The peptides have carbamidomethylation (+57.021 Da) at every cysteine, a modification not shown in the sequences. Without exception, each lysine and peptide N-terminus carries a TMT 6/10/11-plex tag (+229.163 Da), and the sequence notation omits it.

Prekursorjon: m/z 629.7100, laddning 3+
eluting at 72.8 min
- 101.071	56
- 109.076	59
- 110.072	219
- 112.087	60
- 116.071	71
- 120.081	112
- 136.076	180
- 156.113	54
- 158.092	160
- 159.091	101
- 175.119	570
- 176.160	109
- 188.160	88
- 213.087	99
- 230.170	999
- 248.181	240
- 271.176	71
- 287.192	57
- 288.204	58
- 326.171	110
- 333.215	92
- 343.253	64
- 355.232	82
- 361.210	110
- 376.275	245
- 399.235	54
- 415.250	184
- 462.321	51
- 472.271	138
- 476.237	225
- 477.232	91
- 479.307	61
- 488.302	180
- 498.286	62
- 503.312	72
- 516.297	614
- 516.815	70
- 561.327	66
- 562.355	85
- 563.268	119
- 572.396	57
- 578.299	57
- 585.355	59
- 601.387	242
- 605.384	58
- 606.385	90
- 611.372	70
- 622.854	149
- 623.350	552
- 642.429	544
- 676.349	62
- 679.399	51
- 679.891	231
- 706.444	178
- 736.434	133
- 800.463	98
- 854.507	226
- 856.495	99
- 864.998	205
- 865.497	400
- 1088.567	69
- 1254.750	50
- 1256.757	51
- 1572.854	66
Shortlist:
#1 MN[+0.9840]SIKPDLIQLR [99%]
Modifications: deamidation on N2 | Error: +0.9 ppm | Backbone bonds with an ion: 10 of 11 | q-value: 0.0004 | Observed mass: 1886.108 Da | Order taken from the database: P6-D7
Peak annotations: [(230.170, "intact tag"), (175.119, "y(1)"), (623.350, "b(7)++"), (642.429, "y(5)"), (679.891, "b(8)++"), (854.507, "y(7)"), (476.237, "b(2)"), (706.444, "y(10)++"), (158.092, "y(1)-NH3"), (736.434, "b(9)++"), (563.268, "b(3)"), (361.210, "b(1)"), (326.171, "int PDL"), (800.463, "b(10)++"), (333.215, "a(1)"), (606.385, "y(8)++"), (355.232, "int LIQ"), (271.176, "y(2)-NH3"), (676.349, "b(4)"), (112.087, "imm(R-NH3)"), (288.204, "y(2)"), (101.071, "imm(Q)"), (399.235, "y(3)-NH3")]

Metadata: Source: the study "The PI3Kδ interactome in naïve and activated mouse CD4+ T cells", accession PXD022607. Organism of origin: Mus musculus. Affinity purification of biotin-tagged PI3K p110δ from primary mouse CD4+ T cells, compared with control purifications from BirA-only mice, identifies the p110δ interactome. Purifications from unstimulated and TCR-stimulated cells were compared, and the interactome of naïve CD4+ T cells was compared with that of IL-2-expanded T cell blasts. Three independent experiments were TMT10plex-labelled and pooled. Sample conditions: material: CD4+ T cell blasts; extract: streptavidin affinity purification; mixed: p110δ-AviTag vs control pull-down, unstimulated vs TCR-stimulated. The peptides come from proteins digested with trypsin. Fragmentation by HCD; spectra measured on Q Exactive Plus.